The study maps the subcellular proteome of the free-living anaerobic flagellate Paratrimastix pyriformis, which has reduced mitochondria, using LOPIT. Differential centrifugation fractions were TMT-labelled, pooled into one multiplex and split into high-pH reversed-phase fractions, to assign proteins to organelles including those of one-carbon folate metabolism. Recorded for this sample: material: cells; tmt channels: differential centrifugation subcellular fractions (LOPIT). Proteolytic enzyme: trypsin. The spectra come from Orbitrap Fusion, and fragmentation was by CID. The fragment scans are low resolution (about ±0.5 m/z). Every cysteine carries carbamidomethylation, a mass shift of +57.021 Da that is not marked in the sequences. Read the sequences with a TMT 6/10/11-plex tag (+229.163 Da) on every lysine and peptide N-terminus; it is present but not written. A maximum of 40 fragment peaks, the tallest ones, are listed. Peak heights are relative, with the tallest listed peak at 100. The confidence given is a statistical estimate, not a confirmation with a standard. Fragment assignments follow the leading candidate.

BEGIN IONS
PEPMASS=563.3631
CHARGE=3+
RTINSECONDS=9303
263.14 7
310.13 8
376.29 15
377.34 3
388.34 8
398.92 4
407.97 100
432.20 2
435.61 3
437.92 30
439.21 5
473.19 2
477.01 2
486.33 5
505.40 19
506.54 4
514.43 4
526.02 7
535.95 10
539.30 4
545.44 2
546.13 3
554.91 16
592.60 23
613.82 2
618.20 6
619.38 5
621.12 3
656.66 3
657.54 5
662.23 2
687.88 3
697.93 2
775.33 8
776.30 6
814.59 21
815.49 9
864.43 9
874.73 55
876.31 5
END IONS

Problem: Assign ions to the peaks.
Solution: 376.29 -> y1 | 505.40 -> y2 | 310.13 -> y3(2+) | 814.59 -> y5 | 407.97 -> y5(2+) | 775.33 -> b5 | 388.34 -> b5(2+) | 874.73 -> b6 | 437.92 -> b6(2+) | 486.33 -> b7(2+) | 535.95 -> b8(2+) | 592.60 -> b9(2+) | 377.34 -> y1 iso1 | 506.54 -> y2 iso1 | 815.49 -> y5 iso1

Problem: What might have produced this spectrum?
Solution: TLAFLVPVLEK, probability 99%